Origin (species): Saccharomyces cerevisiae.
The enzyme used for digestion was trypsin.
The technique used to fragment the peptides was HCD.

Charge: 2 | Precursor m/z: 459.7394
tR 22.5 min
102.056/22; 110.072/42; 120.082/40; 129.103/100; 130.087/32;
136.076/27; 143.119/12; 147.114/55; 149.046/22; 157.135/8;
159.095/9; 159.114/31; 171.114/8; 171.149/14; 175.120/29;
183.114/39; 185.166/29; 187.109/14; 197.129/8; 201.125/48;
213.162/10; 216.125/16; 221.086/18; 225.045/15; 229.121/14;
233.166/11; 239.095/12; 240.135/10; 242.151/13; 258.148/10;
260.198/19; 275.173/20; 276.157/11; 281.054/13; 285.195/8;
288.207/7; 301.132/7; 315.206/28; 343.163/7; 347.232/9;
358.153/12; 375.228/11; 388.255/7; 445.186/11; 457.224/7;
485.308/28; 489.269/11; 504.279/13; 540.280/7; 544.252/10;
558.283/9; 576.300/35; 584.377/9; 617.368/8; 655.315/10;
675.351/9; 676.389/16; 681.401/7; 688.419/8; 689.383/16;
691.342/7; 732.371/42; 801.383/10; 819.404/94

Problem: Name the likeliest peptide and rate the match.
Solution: VSGWNVEK
Probability: 99%
Other contenders: n/a

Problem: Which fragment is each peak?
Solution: 129.103 -> y1-18, 819.404 -> y7, 147.114 -> y1, 732.371 -> y6, 130.087 -> y1-17, 159.114 -> a2, 102.056 -> Imm-E, 187.109 -> b2, 358.153 -> internal-GWN, 445.186 -> internal-SGWN, 489.269 -> y4, 375.228 -> y3, 276.157 -> y2, 258.148 -> y2-18, 544.252 -> b5, 159.095 -> Imm-W, 675.351 -> y5, 343.163 -> internal-NVE, 457.224 -> internal-GWNV

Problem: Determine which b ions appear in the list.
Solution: b2 and b5.

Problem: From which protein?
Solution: Intermediate cleaving peptidase 55 (ICP55, P40051), residues 402 to 409.